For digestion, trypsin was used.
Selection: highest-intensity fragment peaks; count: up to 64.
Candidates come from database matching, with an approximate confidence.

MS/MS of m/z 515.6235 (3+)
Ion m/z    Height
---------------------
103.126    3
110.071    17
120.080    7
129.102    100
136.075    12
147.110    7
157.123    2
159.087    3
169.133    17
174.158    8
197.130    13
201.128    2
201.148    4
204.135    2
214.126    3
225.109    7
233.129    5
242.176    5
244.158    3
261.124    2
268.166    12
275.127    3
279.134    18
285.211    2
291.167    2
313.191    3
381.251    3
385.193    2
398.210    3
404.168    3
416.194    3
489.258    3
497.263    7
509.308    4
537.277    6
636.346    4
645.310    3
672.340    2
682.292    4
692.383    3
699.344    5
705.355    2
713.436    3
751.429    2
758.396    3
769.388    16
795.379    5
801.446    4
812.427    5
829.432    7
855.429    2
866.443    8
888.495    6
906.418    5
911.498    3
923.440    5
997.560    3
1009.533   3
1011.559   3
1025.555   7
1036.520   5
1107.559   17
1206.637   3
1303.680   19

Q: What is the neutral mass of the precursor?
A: The m/z less the proton mass (1.00728), all multiplied by 3, is 1543.849 Da.

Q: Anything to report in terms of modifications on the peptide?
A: No, none.

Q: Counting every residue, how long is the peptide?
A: The peptide has 13 residues.

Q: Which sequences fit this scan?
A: IKPVALQIEHHPY, high, 99%

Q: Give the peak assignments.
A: 1303.68 (y11) | 279.13 (y2) | 1107.56 (y9) | 110.07 (immonium H) | 136.08 (immonium Y) | 268.17 (internal PVA) | 795.38 (y6) | 923.44 (y7) | 906.42 (y7-NH3) | 1036.52 (y8) | 682.29 (y5) | 509.31 (internal PVALQ) | 404.17 (internal EHH) | 381.25 (internal PVAL) | 416.19 (y3) | 1206.64 (y10) | 261.12 (y2-H2O)

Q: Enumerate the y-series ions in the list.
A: y2, y3, y5, y6, y7, y8, y9, y10 and y11.